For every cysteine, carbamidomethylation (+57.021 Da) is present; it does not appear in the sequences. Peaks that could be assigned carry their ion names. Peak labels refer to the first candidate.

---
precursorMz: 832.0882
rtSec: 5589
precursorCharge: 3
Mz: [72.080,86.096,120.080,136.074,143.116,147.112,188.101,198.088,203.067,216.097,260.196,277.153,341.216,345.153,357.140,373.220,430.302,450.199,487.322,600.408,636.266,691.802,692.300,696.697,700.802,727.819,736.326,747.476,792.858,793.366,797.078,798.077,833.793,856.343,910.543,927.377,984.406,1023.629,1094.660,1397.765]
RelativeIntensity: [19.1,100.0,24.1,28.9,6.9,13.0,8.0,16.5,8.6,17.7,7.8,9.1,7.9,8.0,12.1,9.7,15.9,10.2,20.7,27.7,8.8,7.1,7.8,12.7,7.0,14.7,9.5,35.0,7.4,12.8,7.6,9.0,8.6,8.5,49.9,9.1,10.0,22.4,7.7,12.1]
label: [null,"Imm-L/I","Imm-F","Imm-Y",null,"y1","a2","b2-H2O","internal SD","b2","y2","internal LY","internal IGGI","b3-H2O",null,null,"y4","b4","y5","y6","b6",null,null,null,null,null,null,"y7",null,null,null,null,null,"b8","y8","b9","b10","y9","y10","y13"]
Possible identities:
1. NTFSGEGYAGLSDTALYFIGGIIK | near certain, 99%
Mods: none
Precursor mass error: +0.0 ppm
Cleavages seen: 16 of 23
Protein: Glutamine synthetase (glnA, A0ABR6V297)
Neutral mass: 2493.243 Da

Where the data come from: Organism of origin: Pseudomonas taiwanensis. Digested with trypsin. Tandem mass spectra were obtained on 6550 iFunnel Q-TOF LC/MS.